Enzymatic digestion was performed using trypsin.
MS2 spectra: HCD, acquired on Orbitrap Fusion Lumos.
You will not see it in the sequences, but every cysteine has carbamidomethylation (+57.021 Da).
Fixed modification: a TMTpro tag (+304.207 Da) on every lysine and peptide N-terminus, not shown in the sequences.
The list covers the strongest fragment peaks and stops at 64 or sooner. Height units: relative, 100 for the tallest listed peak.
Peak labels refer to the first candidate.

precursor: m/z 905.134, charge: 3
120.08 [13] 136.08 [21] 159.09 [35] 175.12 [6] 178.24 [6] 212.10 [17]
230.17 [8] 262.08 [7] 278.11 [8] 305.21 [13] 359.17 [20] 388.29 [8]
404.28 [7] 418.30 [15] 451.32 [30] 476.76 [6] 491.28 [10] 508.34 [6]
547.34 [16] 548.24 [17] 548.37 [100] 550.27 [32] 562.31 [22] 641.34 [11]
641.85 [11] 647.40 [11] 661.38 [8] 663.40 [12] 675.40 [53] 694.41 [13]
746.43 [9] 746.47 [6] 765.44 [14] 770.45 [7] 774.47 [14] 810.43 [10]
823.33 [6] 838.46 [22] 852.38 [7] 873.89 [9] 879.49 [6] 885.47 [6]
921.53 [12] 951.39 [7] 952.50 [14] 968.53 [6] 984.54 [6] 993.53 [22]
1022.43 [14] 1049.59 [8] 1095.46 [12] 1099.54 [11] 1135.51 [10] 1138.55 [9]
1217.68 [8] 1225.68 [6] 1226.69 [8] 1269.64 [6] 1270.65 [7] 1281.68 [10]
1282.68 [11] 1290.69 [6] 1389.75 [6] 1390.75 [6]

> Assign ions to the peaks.
120.08: immonium F, 136.08: immonium Y, 212.10: int(PN), 262.08: int(NM[Oxidation]), 278.11: int(YN), 305.21: tag ion, 359.17: int(PNF), 451.32: y1, 491.28: b2, 548.37: y2, 562.31: b3, 641.34: y8++, 641.85: y8++ isotope, 647.40: a4, 663.40: y3, 675.40: b4, 746.43: y4-CH4SO, 810.43: y4, 838.46: b5, 952.50: b6, 1099.54: b7, 1217.68: y8-CH4SO, 1269.64: b9, 1270.65: b9 isotope, 1281.68: y8, 1282.68: y8 isotope

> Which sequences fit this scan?
ADAIYNM[Oxidation]IGYPNFIM[Oxidation]DPK
Chance of being right: 0.99